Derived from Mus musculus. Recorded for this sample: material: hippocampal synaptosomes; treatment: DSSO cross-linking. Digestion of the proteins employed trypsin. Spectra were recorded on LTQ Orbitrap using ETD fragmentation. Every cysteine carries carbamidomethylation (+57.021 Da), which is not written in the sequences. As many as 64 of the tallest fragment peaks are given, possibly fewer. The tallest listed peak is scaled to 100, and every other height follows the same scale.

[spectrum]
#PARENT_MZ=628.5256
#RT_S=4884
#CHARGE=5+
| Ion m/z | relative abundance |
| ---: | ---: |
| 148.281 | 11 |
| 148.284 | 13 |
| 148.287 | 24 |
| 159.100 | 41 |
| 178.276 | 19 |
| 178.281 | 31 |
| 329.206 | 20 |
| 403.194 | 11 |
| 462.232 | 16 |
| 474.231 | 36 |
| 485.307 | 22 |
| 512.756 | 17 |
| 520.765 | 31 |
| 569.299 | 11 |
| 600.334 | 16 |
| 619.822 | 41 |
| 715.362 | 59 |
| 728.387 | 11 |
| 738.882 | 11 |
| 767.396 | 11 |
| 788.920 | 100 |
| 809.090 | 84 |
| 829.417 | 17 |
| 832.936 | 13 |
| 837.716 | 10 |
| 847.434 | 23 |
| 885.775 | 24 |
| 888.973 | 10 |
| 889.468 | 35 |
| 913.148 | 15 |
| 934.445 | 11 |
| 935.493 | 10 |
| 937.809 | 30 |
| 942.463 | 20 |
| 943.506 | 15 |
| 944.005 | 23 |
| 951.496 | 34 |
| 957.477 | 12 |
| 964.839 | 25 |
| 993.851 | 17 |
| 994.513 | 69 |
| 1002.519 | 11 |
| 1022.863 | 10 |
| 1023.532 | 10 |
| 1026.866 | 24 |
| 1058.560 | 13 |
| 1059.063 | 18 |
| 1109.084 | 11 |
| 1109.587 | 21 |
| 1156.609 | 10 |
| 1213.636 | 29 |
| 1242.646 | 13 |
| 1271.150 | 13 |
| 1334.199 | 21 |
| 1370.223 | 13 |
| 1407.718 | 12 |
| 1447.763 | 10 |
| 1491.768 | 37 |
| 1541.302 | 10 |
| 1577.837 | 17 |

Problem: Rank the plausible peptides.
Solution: GSSGPAQINQVVSHPSQPLTITAHDDRGIR, 99%

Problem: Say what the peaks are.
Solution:
788.920 z14(2+)
809.090 c24(3+)
994.513 c29(3+)
619.822 z11(2+)
159.100 z1
474.231 c6
889.468 z24(3+)
951.496 c19(2+)
937.809 c27(3+)
885.775 c26(3+)
847.434 c25(3+)
485.307 z4
1109.587 c22(2+) isotope
329.206 z3
1059.063 c21(2+) isotope
512.756 z9(2+)
829.417 c9
1577.837 z14+H
462.232 z8(2+)
600.334 z5
913.148 z25(3+)
1242.646 c13
1058.560 c21(2+)
957.477 c10
403.194 c5
738.882 c15(2+)
1109.084 c22(2+)
569.299 z10(2+)
728.387 z20(3+)